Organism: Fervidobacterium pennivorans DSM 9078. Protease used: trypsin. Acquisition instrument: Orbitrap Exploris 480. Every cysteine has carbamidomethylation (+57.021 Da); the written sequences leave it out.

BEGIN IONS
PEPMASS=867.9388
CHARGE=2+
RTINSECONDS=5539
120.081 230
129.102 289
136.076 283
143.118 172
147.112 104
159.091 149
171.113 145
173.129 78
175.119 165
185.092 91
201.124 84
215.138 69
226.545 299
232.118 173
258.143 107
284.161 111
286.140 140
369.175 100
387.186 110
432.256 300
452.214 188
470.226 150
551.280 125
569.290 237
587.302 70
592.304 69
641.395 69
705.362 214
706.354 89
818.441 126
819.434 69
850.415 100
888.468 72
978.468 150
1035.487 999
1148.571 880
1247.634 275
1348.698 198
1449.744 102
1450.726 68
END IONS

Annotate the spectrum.
y1 at 175.119 | y4 at 432.256 | y8 at 818.441 | y9 at 978.468 | y10 at 1035.487 | y11 at 1148.571 | y12 at 1247.634 | y13 at 1348.698 | y14 at 1449.744 | b3 at 286.140 | b4 at 387.186 | b6 at 587.302 | b4-H2O at 369.175 | b5-H2O at 470.226 | b6-H2O at 569.290 | a3 at 258.143 | internal GI-CO at 143.118 | internal GI at 171.113 | internal TV-CO at 173.129 | internal TV at 201.124 | internal IT at 215.138

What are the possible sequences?
N(deam)GITTVIGCLGTDGVTR (confidence 0.95)

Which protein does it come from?
Isoaspartyl dipeptidase (Ferpe_1634, H9UDV0), residues 87 to 103.